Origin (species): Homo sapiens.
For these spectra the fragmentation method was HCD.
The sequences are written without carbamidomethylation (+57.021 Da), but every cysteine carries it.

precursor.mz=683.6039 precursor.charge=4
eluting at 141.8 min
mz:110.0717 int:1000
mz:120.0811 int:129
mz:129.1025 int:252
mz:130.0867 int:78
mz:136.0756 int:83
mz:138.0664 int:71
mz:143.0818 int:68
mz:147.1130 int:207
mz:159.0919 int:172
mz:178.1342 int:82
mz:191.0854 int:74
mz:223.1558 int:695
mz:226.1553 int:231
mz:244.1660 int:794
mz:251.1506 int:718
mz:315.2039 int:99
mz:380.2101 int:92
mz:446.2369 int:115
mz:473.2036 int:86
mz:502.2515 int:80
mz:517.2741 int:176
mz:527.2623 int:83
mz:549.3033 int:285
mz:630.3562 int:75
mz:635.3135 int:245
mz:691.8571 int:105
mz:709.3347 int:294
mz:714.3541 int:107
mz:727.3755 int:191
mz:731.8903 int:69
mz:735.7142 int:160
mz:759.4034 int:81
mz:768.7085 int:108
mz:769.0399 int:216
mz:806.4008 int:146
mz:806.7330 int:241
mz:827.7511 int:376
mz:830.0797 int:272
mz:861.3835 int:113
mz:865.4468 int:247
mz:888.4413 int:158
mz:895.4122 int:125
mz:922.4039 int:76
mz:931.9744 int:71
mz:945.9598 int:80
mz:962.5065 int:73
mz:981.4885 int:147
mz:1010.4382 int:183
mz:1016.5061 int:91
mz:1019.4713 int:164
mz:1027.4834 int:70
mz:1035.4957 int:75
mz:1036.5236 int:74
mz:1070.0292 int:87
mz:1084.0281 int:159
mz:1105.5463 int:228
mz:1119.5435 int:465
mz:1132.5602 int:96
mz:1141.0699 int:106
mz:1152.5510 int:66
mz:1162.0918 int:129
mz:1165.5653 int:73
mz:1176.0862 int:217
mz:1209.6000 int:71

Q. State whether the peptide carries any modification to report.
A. None.

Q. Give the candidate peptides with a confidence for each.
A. HLFEWRWVDIALECERYLAPK, confident, 99%

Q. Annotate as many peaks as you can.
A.
mz,ion
110.0717,immonium H
244.1660,y2
251.1506,b2
223.1558,a2
827.7511,y19 3+
830.0797,b19 3+
129.1025,y1-H2O
865.4468,y20 3+
635.3135,b9 2+
806.7330,b18 3+ 13C
226.1553,y2-H2O
769.0399,b17 3+ 13C
147.1130,y1
727.3755,b11 2+
159.0919,immonium W
735.7142,y17 3+
806.4008,b18 3+
120.0811,immonium F
768.7085,b17 3+
714.3541,b16 3+
691.8571,b10 2+
315.2039,y3
380.2101,b3-H2O
527.2623,b4
136.0756,immonium Y
130.0867,y1-NH3
1036.5236,y8
1165.5653,y9
931.9744,y15 2+
731.8903,y12 2+
1152.5510,b17 2+

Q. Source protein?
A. Pancreatic alpha-amylase (AMY2A, P04746), residues 30 to 50 (not unique: other genes encoding it, 4).

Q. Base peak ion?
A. The ion immonium H accounts for m/z 110.0717: the immonium ion of histidine.

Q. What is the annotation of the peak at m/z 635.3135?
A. The identity of the m/z 635.3135 peak is b9 2+: the first 9 residues (HLFEWRWVD), charge 2+.